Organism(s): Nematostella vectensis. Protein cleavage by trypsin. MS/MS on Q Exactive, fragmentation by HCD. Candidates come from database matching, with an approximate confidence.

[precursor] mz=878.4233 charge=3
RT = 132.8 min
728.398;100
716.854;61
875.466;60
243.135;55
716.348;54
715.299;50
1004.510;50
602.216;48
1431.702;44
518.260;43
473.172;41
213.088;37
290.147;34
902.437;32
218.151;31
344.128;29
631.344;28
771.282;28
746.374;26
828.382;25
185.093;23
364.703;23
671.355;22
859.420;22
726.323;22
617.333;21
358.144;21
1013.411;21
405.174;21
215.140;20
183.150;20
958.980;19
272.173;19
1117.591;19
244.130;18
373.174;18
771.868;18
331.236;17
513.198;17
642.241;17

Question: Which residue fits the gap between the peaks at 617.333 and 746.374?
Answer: The observed gap, 129.041, agrees with the residue mass of glutamate (E), 129.043.

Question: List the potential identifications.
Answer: LEVQFEPGDNEEEIEFPIIDDR - secure, 99%

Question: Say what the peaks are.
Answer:
ion	m/z
y2	290.15
y3	405.17
y4	518.26
y5	631.34
y6	728.40
y6++	364.70
y7	875.47
y8	1004.51
y9	1117.59
b2	243.14
b5	617.33
b6	746.37
a2	215.14
internal PGDNE	513.20
internal PGDNEE	642.24

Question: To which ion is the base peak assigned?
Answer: The peak at m/z 728.398 is y6: the last 6 residues (PIIDDR), charge 1+.

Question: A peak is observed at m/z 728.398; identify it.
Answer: Ion: y6. m/z: 728.398. Corresponds to the last 6 residues (PIIDDR), charge 1+.